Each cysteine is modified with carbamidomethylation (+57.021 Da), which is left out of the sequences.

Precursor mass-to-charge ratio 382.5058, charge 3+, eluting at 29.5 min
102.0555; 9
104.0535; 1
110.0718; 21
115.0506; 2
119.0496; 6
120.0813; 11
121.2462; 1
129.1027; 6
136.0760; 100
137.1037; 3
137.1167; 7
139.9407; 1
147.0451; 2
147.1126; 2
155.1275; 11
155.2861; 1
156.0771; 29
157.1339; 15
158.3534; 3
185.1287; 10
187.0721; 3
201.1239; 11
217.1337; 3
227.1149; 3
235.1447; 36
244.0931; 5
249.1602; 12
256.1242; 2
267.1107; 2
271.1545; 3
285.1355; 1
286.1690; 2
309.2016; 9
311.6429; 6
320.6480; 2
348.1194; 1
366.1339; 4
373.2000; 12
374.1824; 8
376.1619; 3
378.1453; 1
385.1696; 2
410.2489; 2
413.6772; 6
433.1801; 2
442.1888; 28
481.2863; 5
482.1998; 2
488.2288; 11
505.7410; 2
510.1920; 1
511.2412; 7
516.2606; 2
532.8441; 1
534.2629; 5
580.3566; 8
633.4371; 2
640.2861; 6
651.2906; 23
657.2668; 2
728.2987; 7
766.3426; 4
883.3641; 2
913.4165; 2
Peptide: YVGGQ(+0.98)EHFAH (99%)
Modified residues: deamidation on Q5
Formula: C52H68N14O16
Precursor mass error: +1.6 ppm
Matched intensity: 58%
Peak identities:
156.0771,y(1)+
227.1149,y(2)+
374.1824,y(3)+
511.2412,y(4)+
256.1242,y(4)++
640.2861,y(5)+
320.6480,y(5)++
385.1696,y(6)++
413.6772,y(7)++
883.3641,y(8)+
442.1888,y(8)++
311.6429,y(5)-H2O++
376.1619,y(6)-H2O++
433.1801,y(8)-H2O++
235.1447,a(2)+
115.0506,internal GG
187.0721,internal GQ(+0.98)
244.0931,internal GGQ(+0.98)
267.1107,internal EH
285.1355,internal HF
102.0555,E immonium
110.0718,H immonium
120.0813,F immonium
136.0760,Y immonium

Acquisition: Source species: Homo sapiens. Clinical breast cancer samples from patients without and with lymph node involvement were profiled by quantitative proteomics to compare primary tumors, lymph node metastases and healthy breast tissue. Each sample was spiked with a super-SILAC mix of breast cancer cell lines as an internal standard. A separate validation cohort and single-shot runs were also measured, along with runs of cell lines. Precursors were fragmented using HCD.